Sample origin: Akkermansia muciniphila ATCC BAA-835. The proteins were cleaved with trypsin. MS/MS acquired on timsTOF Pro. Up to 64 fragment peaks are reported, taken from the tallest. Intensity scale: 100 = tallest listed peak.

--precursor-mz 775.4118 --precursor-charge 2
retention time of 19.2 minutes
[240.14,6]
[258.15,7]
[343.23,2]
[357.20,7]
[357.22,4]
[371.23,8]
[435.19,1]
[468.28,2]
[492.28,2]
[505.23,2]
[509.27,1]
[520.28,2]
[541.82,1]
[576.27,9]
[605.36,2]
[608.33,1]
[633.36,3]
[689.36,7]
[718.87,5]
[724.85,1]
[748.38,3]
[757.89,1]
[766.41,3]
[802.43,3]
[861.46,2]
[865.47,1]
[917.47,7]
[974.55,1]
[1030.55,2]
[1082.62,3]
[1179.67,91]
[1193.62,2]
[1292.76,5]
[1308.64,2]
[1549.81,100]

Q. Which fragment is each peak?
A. p 1549.81, y5 576.27, y6 689.36, y8 917.47, y12++ 718.87, b3 357.22, y7 802.43, b5 633.36, b6 748.38, p-H2O++ 766.41, y9 1030.55, y10 1193.62, b7 861.46, a4 492.28, a5 605.36, y11 1308.64, b4 520.28, y4 505.23, b8 974.55

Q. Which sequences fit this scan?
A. IKDYLDILANESR, probability 99%
Looks chimeric with: GTVIPPNSLVLGSPAK (2+, m/z 775.45): b4 371.23, b5 468.28, y12 1179.67, y13 1292.76